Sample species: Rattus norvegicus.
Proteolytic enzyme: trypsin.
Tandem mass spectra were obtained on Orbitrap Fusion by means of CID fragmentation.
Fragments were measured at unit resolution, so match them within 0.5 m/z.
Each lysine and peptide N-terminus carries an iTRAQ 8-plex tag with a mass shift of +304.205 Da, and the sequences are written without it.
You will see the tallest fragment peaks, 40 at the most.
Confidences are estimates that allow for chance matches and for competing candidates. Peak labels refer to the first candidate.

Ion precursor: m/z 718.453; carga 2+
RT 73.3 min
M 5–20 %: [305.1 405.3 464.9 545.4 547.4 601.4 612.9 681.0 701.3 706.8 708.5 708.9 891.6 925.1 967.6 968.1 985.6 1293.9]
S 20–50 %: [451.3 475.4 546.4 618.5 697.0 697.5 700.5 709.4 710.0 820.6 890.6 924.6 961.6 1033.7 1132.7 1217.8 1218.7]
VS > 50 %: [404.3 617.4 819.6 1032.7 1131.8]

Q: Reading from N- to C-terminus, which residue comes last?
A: K, that is, lysine.

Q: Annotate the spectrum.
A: 451.3 [y1], 819.6 [y5], 890.6 [y6], 961.6 [y7], 1032.7 [y8], 404.3 [b1], 475.4 [b2], 546.4 [b3], 617.4 [b4], 985.6 [b8], 967.6 [b8-18], 709.4 [p-18^2], 405.3 [b1 iso1], 618.5 [b4 iso1], 820.6 [y5 iso1], 891.6 [y6 iso1], 1033.7 [y8 iso1]

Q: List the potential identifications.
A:
  VAAAPGTLK 99%

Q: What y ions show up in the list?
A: y1, y5, y6, y7 and y8.

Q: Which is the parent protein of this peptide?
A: Large ribosomal subunit protein uL30 (rCG_30479, A6JFB7), residues 11 to 19; number of other genes with the same peptide: 2.